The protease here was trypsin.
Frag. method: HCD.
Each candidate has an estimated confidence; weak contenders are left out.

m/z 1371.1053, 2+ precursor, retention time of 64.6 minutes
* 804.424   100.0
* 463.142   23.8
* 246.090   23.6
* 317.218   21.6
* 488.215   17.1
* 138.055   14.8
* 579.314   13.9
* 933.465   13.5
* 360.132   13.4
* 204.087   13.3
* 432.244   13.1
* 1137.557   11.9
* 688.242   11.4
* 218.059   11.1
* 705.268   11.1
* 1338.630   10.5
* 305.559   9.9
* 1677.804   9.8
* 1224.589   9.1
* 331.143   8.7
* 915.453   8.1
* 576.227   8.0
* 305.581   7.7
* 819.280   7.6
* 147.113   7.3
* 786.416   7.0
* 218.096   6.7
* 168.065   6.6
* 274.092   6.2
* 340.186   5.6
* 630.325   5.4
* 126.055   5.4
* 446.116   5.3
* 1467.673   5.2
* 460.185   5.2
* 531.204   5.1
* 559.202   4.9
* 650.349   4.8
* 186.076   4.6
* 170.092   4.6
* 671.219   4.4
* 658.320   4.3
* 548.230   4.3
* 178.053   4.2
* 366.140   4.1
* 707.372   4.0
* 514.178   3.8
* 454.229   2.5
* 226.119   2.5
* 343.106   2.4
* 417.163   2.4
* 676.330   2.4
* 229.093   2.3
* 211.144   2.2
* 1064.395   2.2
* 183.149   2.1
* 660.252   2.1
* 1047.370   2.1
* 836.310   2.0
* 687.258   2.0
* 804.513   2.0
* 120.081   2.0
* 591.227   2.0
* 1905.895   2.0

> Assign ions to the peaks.
147.113: y1, 317.218: y3, 432.244: y4, 579.314: y5, 650.349: y6, 707.372: y7, 804.424: y8, 933.465: y9, 1137.557: y11, 1224.589: y12, 1338.630: y13, 1467.673: y14, 1677.804: y16, 1905.895: y19, 246.090: b2, 360.132: b3, 463.142: b4, 576.227: b5, 705.268: b6, 836.310: b7, 1064.395: b10, 786.416: y8-H2O, 915.453: y9-H2O, 343.106: b3-NH3, 446.116: b4-NH3, 559.202: b5-NH3, 687.258: b6-H2O, 688.242: b6-NH3, 819.280: b7-NH3, 1047.370: b10-NH3, 218.096: a2, 548.230: a5, 183.149: int. PL-CO, 211.144: int. PL, 218.059: int. NC, 226.119: int. PGA, 229.093: int. GGN, 331.143: int. NCI, 340.186: int. PLE, 454.229: int. NPLE, 460.185: int. NCIE, 488.215: int. PGAFD, 120.081: immonium F

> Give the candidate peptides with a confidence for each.
NMNCIEMGGNPLENSGFEPGAFDGLK
Assignment confidence: 0.99

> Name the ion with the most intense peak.
m/z 804.424 = y8; the last 8 residues (PGAFDGLK), charge 1+.

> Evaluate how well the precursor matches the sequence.
The error is +1.1 ppm, given a calculated m/z of 1371.1038.

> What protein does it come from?
Biglycan (Bgn, P28653), residues 185 to 210.

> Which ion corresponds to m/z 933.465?
Peak m/z 933.465 -> y9: the last 9 residues (EPGAFDGLK), charge 1+.